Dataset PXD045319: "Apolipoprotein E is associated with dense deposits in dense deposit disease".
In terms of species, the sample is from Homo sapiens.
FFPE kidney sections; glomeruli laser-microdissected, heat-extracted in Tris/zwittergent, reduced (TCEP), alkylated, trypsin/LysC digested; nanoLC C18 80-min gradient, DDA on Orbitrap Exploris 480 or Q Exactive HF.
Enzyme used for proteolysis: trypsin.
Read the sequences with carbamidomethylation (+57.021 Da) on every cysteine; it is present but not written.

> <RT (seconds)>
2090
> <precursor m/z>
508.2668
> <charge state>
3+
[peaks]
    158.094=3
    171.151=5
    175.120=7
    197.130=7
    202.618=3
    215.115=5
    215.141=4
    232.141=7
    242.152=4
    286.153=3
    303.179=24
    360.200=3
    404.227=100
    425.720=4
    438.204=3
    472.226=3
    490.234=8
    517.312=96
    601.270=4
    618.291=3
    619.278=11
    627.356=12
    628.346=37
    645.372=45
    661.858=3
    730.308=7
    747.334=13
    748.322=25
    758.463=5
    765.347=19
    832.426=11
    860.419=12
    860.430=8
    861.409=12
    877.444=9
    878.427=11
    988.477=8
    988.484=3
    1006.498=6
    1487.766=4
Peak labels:
ion	m/z
y1	175.120
y2	232.141
y3	303.179
y4	404.227
y4 2+	202.618
y5	517.312
y6	645.372
y7	758.463
b6	765.347
b7	878.427
b8	1006.498
y1-NH3	158.094
y2-NH3	215.115
y3-NH3	286.153
y6-H2O	627.356
y6-NH3	628.346
b4-NH3	490.234
b5-H2O	618.291
b5-NH3	619.278
b6-H2O	747.334
b6-NH3	748.322
b7-H2O	860.419
b7-NH3	861.409
b8-H2O	988.477
int(IT-H2O)	197.130
int(IT)	215.141
int(LQ)	242.152
Peptide call: QSKYEELQITAGR
How sure: almost certain
Runners-up: -
PTMs: none
Intensity explained: 88%
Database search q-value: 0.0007
Protein: Keratin, type II cytoskeletal 1 (KRT1, P04264)
Residues: 374-386
Stretches of unproven order: Q1-E6